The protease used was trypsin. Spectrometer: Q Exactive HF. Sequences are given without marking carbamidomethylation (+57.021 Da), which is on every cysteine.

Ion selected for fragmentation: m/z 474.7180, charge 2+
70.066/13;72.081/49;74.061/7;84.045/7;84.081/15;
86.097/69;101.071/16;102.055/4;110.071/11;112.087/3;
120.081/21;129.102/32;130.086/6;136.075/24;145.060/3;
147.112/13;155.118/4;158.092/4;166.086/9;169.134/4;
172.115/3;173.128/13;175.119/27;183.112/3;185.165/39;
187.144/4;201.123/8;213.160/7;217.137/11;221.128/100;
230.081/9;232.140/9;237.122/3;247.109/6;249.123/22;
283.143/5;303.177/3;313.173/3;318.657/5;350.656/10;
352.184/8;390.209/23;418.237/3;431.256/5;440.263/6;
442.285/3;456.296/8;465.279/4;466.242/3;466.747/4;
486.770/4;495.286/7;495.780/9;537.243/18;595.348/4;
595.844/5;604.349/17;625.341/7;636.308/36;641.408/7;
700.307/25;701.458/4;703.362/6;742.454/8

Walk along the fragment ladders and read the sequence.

The precursor m/z of 474.7180 at charge 2+ translates to a neutral mass of 947.421 Da.

y series | from C-terminus | start H2O + H+ (19.018):
y1 175.119: +156.101 = R
y2 232.140: +57.021 = G
y3 303.177: +71.037 = A
y4 390.209: +87.032 = S
y5 537.243: +147.034 = M(+15.99)
y6 700.307: +163.064 = Y
From the last y ion to the whole peptide (MH+): 248.12 = a gap consistent with F + T

Together the steps give (248.12 Da)YM[+15.9949]SAGR, with each open stretch written as its mass.

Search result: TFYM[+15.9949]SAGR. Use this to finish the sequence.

248.12 = TF (calculated 248.116)
Total: 947.417 Da calculated, 947.421 Da from the precursor.

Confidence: 99%
Fragment matches: y1 at 175.119, y2 at 232.140, y3 at 303.177, y4 at 390.209, y5 at 537.243, y6 at 700.307, y6^2 at 350.656, b2 at 249.123, y1-NH3 at 158.092, y6-CH4SO at 636.308, y6-CH4SO^2 at 318.657, a1 at 74.061, a2 at 221.128, Imm-R-NH3 at 112.087, Imm-F at 120.081, Imm-Y at 136.075